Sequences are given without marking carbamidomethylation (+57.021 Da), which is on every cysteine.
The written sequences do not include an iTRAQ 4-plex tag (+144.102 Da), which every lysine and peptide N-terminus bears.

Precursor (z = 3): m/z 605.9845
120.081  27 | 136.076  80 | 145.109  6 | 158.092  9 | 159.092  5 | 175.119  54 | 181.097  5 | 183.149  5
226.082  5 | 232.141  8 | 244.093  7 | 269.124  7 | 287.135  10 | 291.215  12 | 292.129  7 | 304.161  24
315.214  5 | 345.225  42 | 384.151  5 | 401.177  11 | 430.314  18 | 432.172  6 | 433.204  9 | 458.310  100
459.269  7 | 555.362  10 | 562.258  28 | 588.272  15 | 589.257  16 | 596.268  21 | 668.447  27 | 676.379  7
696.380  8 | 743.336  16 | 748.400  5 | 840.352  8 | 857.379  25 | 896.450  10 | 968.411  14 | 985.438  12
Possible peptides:
- SLIPLYQNFYEER, 0.99
Precursor mass error: -0.4 ppm | Matched intensity: 76% | Bond coverage: 12 of 12 | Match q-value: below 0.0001 | Protein match: Ral GTPase-activating protein subunit alpha-1 (Ralgapa1, Q6GYP7)
Peaks accounted for:
175.119 → y1 +R
304.161 → y2 +E
433.204 → y3 +E
596.268 → y4 +Y
743.336 → y5 +F
857.379 → y6 +N
985.438 → y7 +Q
232.141 → b1 +S
345.225 → b2 +L
458.310 → b3 +I
555.362 → b4 +P
668.447 → b5 +L
158.092 → y1-NH3
287.135 → y2-NH3
840.352 → y6-NH3
968.411 → y7-NH3
430.314 → a3
292.129 → int(YQ)
120.081 → immonium F
136.076 → immonium Y
145.109 → intact tag

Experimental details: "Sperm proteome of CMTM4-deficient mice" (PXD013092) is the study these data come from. Taxon: Mus musculus. The peptides come from proteins digested with trypsin. The instrument used was Q Exactive.